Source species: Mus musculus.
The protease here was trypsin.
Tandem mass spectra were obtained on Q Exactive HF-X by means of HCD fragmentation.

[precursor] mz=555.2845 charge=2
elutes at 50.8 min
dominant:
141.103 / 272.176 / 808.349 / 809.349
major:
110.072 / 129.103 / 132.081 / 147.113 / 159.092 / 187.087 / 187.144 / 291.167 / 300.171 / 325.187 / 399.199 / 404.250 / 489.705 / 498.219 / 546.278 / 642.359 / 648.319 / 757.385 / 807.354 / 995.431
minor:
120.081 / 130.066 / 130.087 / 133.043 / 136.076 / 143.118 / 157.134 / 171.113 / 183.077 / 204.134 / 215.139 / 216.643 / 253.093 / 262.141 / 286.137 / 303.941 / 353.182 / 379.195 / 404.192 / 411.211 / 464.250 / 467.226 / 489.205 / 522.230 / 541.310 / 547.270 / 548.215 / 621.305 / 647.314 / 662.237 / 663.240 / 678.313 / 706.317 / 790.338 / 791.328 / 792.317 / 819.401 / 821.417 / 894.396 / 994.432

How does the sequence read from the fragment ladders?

The precursor at m/z 555.2845 with charge 2+ has a neutral mass of 1108.554 Da.

y-ion series, C-terminus onward, starting at 19.018 (water plus a proton):
y1 147.113: +128.095 = K
y2 204.134: +57.021 = G
y3 291.167: +87.033 = S
y4 404.250: +113.083 = L/I
y5 541.310: +137.060 = H
y6 642.359: +101.049 = T
y7 757.385: +115.026 = D
Last y ion to MH+: 352.18 = residues not identified by this step

b series, read from the N-terminus, beginning at a proton (1.007):
b ion 183.077: +182.070 = residues not identified by this step
b ion 353.182: +170.105 = maybe A + V, or G + L/I; order not shown
b ion 706.317: +353.135 = residues not identified by this step
b ion 819.401: +113.084 = L/I
From: last b ion; to: whole peptide (MH+ - H2O); difference: 272.15 = residues not identified by this step

Partial sequence: (182.070 Da)(170.105 Da)DTHLSGK. L is written for L/I.

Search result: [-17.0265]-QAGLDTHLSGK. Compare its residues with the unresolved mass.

182.070 Da is [-17.0265]-QA, whose residues add up to 182.069.
170.105 Da is GL, whose residues add up to 170.106.
Total: 1108.551 Da calculated, 1108.554 Da from the precursor.

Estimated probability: 0.99
Explained peaks:
110.072: imm H
129.103: y1-18
130.087: y1-17
147.113: y1
183.077: b2
204.134: y2
291.167: y3
325.187: a4
353.182: b4
379.195: y7(2+)
404.250: y4
464.250: y9(2+)
467.226: LDTH internal
541.310: y5
546.278: precursor-18(2+)
642.359: y6
706.317: b7
757.385: y7
819.401: b8